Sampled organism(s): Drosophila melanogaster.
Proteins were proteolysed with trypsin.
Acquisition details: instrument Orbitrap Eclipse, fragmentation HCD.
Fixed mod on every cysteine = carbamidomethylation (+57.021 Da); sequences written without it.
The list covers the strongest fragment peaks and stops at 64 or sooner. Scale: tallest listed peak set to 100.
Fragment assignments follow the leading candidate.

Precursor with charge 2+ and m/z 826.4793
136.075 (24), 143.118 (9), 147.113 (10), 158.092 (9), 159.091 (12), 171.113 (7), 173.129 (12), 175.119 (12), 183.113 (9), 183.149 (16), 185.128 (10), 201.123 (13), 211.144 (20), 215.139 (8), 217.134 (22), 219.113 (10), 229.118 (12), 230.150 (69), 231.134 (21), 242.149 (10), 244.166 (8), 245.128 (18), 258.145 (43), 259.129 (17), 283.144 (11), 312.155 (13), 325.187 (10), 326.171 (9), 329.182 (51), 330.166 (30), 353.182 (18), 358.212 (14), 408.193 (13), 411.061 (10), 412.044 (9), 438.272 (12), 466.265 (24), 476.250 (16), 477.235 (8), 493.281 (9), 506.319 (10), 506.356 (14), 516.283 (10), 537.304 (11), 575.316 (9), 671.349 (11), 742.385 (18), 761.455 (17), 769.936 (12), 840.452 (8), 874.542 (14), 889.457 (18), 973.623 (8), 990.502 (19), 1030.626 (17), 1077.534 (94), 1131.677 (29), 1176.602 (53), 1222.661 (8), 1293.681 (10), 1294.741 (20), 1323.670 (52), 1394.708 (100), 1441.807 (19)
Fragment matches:
y1	147.113
y7	761.455
y8	874.542
y10	1030.626
y11	1131.677
y12	1294.741
y13	1441.807
y14^2	769.936
b2	211.144
b3	358.212
b12	1293.681
a2	183.149
Y immonium	136.075
Proposed peptides:
1) LPFYTGVLGMTLLVK: 99%
Modifications: none; Chemical formula: C80H130N16O19S; Error: +1.3 ppm; Intensity explained: 18%; Backbone bonds with an ion: 9 of 14; Organism: Drosophila melanogaster; Cleavage: one end was not made by the enzyme